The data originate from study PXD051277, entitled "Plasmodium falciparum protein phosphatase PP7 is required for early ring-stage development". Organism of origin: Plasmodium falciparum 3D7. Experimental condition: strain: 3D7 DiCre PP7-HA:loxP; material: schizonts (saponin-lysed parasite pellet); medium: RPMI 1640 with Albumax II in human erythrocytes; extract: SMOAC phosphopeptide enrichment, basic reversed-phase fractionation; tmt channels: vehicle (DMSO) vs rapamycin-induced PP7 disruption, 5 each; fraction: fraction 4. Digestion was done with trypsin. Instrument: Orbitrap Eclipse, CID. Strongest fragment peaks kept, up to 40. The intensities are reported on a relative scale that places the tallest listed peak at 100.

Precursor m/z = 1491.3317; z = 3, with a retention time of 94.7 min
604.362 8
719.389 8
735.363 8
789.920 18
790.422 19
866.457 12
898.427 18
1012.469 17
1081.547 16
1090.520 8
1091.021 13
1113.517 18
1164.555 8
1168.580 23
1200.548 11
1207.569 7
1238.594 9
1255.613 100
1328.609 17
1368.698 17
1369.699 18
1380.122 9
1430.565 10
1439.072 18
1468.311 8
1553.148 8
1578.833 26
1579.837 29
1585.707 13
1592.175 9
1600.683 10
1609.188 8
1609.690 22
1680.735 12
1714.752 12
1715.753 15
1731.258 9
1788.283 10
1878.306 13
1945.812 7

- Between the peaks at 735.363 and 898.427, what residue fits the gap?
  The gap comes to 163.064. The residue that fits is tyrosine (Y), residue mass 163.063.

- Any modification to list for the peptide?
  Yes, as follows: a TMT 6/10/11-plex tag on the N-terminus and a TMT 6/10/11-plex tag on K34.

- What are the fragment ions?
  604.362 y3, 719.389 y4, 735.363 b4, 789.920 y12²⁺, 790.422 y12²⁺ isotope, 866.457 y5, 898.427 b5, 1012.469 b6, 1081.547 y7, 1090.520 y17²⁺, 1091.021 y17²⁺ isotope, 1113.517 b7, 1168.580 y8, 1200.548 b8, 1207.569 y19²⁺, 1238.594 y9-NH3, 1255.613 y9, 1328.609 b9, 1368.698 y10, 1369.699 y10 isotope, 1578.833 y12, 1579.837 y12 isotope, 1585.707 b11, 1714.752 b12, 1715.753 b12 isotope

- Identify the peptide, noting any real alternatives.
  (tmt)-NYNNYNTSQQEEDDNSFNENDEPLISSSQFDNNK(tmt) (99%)

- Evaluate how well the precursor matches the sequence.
  Taking 1491.3285 as the calculated m/z, the error equals +2.1 ppm.